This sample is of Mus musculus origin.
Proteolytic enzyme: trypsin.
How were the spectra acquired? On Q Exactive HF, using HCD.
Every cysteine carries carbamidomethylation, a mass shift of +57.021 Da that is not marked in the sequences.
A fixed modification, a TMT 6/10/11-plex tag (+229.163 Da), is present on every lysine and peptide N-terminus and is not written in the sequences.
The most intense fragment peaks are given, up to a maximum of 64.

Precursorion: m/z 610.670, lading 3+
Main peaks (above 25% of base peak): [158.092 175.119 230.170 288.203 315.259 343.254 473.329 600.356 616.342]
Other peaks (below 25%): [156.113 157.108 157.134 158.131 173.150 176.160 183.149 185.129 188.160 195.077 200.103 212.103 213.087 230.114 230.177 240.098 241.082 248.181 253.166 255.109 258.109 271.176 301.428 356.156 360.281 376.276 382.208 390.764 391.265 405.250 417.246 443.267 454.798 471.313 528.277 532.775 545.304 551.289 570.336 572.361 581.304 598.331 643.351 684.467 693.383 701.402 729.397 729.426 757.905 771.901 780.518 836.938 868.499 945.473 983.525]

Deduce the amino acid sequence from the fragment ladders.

Given a precursor m/z of 610.670 and a charge of 3+, the neutral mass equals 1828.988 Da.

y series (read from the C-terminus; start 19.018, water plus a proton):
y1 175.119: +156.101 = R
y2 288.203: +113.084 = L/I
y3 417.246: +129.043 = E
y4 545.304: +128.058 = Q
y5 616.342: +71.038 = A
y6 729.426: +113.084 = L/I
Beyond the last y ion, up to the whole peptide (MH+): 1100.57 = a stretch that the mass alone does not identify

The b ladder begins at 1.007 (a proton) and is read from the N-terminus:
b1 343.254: +342.247 = L/I with the terminal +229.16
b2 471.313: +128.059 = Q
b3 600.356: +129.043 = E
b4 729.397: +129.041 = E
b6 945.473: +216.076 = possibly D + T, or E + S

Across the two ladders, b 945.473 to the complement of y 729.426: 156.10 = R

Together the steps give LQEE[216.076 Da]RLAQELR, with each open stretch written as its mass. Read L as L or I.

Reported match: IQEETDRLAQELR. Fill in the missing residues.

216.076: TD, 216.075 by calculation
Peptide mass: 1828.985 Da (calculated).

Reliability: 99%
Peaks accounted for: 175.119 [y(1)]; 288.203 [y(2)]; 417.246 [y(3)]; 545.304 [y(4)]; 616.342 [y(5)]; 729.426 [y(6)]; 443.267 [y(7)++]; 343.254 [b(1)]; 471.313 [b(2)]; 600.356 [b(3)]; 729.397 [b(4)]; 945.473 [b(6)]; 551.289 [b(7)++]; 643.351 [b(9)++]; 771.901 [b(11)++]; 157.108 [y(1)-H2O]; 158.092 [y(1)-NH3]; 271.176 [y(2)-NH3]; 528.277 [y(4)-NH3]; 598.331 [y(5)-H2O]; 868.499 [y(7)-NH3]; 983.525 [y(8)-NH3]; 315.259 [a(1)]; 572.361 [a(3)]; 701.402 [a(4)]; 157.134 [LA-CO internal]; 185.129 [LA internal]; 200.103 [AQ internal]; 230.114 [QE-CO internal]; 240.098 [QE-H2O internal]; 258.109 [QE internal]; 230.170 [tag ion]